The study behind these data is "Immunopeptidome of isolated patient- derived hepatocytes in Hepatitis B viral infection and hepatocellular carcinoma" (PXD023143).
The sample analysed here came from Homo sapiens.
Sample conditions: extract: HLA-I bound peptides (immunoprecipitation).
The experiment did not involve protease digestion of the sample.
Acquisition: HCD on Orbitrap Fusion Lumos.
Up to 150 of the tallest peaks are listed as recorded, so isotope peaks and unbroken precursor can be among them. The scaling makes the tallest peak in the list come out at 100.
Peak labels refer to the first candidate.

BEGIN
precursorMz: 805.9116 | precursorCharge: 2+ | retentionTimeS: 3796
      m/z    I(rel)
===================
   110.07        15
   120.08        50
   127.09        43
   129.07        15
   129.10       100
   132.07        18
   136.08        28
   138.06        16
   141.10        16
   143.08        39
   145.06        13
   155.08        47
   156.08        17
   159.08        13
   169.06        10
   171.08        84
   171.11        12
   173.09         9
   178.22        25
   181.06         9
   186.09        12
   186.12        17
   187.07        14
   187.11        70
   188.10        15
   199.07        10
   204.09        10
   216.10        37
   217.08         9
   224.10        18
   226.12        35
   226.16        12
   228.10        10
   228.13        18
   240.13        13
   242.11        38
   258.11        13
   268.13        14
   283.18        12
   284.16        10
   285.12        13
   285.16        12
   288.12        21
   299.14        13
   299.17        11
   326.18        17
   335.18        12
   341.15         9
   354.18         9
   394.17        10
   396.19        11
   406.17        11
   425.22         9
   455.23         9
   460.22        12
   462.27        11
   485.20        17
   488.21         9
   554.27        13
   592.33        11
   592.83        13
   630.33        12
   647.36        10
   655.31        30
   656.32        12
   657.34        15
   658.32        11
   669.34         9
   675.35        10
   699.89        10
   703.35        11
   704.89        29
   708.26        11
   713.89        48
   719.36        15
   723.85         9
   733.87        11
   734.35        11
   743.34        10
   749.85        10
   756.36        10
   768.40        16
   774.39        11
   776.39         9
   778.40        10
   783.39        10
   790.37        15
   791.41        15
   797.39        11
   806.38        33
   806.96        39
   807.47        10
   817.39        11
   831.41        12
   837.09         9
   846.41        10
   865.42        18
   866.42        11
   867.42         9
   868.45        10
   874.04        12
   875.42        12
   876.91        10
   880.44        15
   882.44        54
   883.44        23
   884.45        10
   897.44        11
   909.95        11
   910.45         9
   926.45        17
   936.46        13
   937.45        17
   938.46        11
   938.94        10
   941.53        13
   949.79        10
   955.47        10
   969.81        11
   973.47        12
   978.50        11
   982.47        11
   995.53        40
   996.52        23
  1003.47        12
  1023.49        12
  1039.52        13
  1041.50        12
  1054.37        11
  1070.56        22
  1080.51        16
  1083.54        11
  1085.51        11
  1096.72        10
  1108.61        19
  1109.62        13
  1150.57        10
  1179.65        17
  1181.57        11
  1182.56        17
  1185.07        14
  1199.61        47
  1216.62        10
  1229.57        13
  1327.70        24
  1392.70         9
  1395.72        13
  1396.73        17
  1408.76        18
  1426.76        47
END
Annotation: y(1) (156.08) | y(3) (326.18) | y(5) (554.27) | y(6) (655.31) | y(7) (768.40) | y(8) (882.44) | y(9) (995.53) | y(10) (1108.61) | y(11) (1179.65) | y(13) (1395.72) | b(2) (216.10) | y(8)-17 (865.42) | y(9)-17 (978.50) | b(2)-17 (199.07) | b(3)-18 (285.12) | b(5)-18 (485.20) | a(2) (188.10) | precursor-17^2+ (797.39) | immonium H (110.07) | y(6) M+1 (656.32) | y(8)-17 M+1 (866.42) | y(8)-17 M+2 (867.42) | y(8) M+1 (883.44) | y(8) M+2 (884.45) | y(10) M+1 (1109.62) | y(13) M+1 (1396.73)
Best hit: SQSEALLNITNNGIH
Confidence in the match: 0.99
Modified residues: none; Chemical formula: C67H111N21O25; Monoisotopic mass: 1609.8060 Da; Intensity explained: 19%; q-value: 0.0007; Protein match: Short/branched chain specific acyl-CoA dehydrogenase, mitochondrial (ACADSB, P45954); Precursor neutral mass: 1609.809 Da; Residues whose order the peaks leave open: S1-Q2, S3-E4, G13-I14